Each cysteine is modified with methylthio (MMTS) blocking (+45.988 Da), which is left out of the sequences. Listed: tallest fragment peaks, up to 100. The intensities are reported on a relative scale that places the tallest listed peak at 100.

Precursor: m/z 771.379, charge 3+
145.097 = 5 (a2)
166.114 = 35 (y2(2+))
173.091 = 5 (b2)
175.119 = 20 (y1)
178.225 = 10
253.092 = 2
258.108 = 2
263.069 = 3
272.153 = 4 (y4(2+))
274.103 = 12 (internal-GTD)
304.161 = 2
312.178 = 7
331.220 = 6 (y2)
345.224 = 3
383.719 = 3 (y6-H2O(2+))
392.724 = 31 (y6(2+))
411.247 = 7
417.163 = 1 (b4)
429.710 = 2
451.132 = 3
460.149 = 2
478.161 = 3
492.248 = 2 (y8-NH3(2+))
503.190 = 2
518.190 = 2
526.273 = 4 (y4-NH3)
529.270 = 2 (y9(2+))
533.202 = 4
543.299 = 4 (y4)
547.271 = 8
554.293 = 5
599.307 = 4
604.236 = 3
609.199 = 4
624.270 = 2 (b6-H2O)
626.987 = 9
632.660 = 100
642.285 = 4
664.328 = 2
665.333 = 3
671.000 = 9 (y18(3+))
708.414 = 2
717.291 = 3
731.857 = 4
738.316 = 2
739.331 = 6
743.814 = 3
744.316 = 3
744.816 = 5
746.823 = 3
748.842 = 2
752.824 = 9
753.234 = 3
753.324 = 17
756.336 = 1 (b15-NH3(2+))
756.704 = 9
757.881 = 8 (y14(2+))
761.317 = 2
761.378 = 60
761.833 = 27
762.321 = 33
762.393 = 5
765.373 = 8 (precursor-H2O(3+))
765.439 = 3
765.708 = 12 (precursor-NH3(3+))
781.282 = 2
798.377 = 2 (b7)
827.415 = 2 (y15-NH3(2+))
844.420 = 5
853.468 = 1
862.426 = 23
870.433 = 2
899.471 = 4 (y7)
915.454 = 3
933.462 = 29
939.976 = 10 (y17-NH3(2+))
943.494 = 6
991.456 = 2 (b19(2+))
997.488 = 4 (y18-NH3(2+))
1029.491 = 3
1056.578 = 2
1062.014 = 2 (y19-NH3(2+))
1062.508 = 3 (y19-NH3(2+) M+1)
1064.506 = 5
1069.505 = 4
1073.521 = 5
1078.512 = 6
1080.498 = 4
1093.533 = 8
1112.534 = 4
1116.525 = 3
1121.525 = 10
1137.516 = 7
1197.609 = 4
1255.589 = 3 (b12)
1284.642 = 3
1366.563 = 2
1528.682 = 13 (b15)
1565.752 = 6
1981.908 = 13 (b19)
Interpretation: TAEDPQRPSSSVGTDQLPDRR (confidence 99%)
Intensity explained: 30%
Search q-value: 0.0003
From protein: Probable helicase senataxin (Setx, A2AKX3)
Stretches of unproven order: T1-A2, P5-R7, P8-V12, G13-T14, Q16-L17, P18-D19

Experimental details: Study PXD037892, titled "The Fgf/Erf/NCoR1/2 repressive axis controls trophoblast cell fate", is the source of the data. The sample under study is from Mus musculus. The sample: strain: TSGFP trophoblast stem cell line; material: trophoblast stem cells; genotype: Tbl1x-3xFlag overexpression; treatment: PD0325901; dose: 3 µM; extract: anti-FLAG co-immunoprecipitation of nuclear extract, on-bead digest; method: Orbitrap Fusion Lumos. Digestion protease: trypsin. Peptide fragmentation: HCD.